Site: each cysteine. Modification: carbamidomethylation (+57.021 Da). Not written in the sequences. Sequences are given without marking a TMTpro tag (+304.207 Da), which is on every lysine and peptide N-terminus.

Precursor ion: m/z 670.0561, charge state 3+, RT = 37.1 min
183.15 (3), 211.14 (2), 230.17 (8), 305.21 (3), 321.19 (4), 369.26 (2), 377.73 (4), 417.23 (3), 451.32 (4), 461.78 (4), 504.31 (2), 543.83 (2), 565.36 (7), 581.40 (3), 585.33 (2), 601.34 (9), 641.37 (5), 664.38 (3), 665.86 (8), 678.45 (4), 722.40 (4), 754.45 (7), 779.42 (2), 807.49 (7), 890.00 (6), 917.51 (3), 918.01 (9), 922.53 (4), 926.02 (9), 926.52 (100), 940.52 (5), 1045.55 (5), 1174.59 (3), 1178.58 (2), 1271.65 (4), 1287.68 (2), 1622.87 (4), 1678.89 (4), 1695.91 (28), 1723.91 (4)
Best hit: GKYEDEINK [90%]; or KGYEDEINK [5%]
The order of two neighbouring residues is in doubt.
PTMs: only the fixed ones
Molecular formula: C71[13C]21H149N15[15N]6O27
Calculated mass: 2007.1458 Da
Precursor mass error: +0.3 ppm
Share of listed intensity explained: 18%
Source protein: Predicted pseudogene 5478 (Gm5478, A0A2R8VHP3)
Position in protein: 201-209
Taxon: Mus musculus
Observed mass: 2007.146 Da
Ions assigned for the first candidate:
| m/z | ion |
|---|---|
| 601.34 | b5^2 |
| 665.86 | b6^2 |
| 565.36 | y2 |
| 807.49 | y4 |
| 722.40 | b7^2 |
| 451.32 | y1 |
| 678.45 | y3 |
| 305.21 | cleaved tag |
| 664.38 | precursor-NH3^3 |
| 543.83 | b4^2 |
| 779.42 | b8^2 |

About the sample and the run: Material from Mus musculus was analysed. Proteins were subjected to digestion with trypsin. The fragmentation method was HCD.